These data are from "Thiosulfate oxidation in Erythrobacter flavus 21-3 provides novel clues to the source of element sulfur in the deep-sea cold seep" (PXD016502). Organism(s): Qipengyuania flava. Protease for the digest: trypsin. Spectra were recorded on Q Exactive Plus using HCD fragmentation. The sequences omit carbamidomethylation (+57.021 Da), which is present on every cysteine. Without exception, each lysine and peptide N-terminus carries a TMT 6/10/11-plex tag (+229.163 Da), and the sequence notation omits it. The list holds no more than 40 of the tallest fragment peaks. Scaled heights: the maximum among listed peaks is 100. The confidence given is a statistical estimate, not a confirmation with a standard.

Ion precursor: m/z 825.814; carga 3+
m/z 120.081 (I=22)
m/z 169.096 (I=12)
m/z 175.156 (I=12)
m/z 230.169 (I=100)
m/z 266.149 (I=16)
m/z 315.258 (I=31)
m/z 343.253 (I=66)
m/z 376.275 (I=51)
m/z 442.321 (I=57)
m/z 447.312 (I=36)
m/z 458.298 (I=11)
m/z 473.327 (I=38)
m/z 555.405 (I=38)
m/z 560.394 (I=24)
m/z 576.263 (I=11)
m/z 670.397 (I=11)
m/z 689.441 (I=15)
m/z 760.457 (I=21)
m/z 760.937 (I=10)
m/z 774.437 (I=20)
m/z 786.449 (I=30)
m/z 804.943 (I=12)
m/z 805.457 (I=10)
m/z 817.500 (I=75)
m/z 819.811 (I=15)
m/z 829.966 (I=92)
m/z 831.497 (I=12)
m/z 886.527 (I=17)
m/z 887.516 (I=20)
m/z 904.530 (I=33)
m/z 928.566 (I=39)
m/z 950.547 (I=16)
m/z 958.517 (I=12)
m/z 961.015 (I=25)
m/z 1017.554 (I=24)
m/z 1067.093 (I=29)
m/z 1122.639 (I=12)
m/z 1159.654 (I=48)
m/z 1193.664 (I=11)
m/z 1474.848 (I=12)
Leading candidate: IVIFDSPPALAATPAAELAK with a sodium ion in place of a proton (+21.982 Da) (unlocalised)
Confidence: 90%
Next best: -
Annotated peaks:
imm(F): 120.081
int. PA: 169.096
tag ion: 230.169
int. PPA: 266.149
a_1: 315.258
b_1: 343.253
y_1: 376.275
b_2: 442.321
y_2: 447.312
b_3: 555.405
y_3: 560.394
y_14++: 786.449
b_5: 817.500
p-H2O+++: 819.811
y_15++: 829.966
b_6-H2O: 886.527
b_6: 904.530
y_7: 950.547
y_17++: 961.015
y_18++: 1017.554
y_19++: 1067.093
y_9: 1122.639
y_10: 1193.664
y_13: 1474.848